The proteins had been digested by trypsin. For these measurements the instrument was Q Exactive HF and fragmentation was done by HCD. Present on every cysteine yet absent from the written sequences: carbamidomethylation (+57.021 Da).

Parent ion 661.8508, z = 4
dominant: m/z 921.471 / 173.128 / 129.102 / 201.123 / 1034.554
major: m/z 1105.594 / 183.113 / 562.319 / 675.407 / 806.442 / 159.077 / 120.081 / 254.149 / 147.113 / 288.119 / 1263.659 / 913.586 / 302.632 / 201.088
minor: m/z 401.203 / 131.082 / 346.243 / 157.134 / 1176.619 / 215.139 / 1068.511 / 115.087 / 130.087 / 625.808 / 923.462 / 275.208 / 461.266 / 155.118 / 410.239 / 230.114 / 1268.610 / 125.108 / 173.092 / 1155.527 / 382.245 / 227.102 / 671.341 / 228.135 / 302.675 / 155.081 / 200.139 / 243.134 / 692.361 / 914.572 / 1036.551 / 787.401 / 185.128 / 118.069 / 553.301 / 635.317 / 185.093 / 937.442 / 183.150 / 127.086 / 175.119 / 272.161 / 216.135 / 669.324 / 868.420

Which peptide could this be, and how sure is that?
LSAEINRPENSGLSAALDMLTDAKK - 99%

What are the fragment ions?
y1-H2O+ (129.10), y1-NH3+ (130.09), internal SA-CO (131.08), y1+ (147.11), internal AL-CO (157.13), internal SA (159.08), internal AE-CO (173.09), a2+ (173.13), b2-H2O+ (183.11), internal AL (185.13), internal AK (200.14), internal AE (201.09), b2+ (201.12), internal LT (215.14), internal PE (227.10), internal IN (228.14), internal SAA (230.11), internal EI (243.13), b3-H2O+ (254.15), b3+ (272.16), y2+ (275.21), internal SAE (288.12), y3+ (346.24), b4+ (401.20), y4+ (461.27), y10++ (553.30), y5+ (562.32), b12-H2O++ (625.81), y6+ (675.41), y7+ (806.44), y8+ (921.47), y9+ (1034.55), y10+ (1105.59), y11+ (1176.62), y12+ (1263.66), b12+ (1268.61)

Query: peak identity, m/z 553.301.
Ion: y10++. m/z: 553.301. Corresponds to the last 10 residues (ALDMLTDAKK), charge 2+.

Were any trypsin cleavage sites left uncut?
Total missed: 1 (after K24).

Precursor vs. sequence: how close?
By calculation the m/z is 661.8457, which means an error of +7.7 ppm.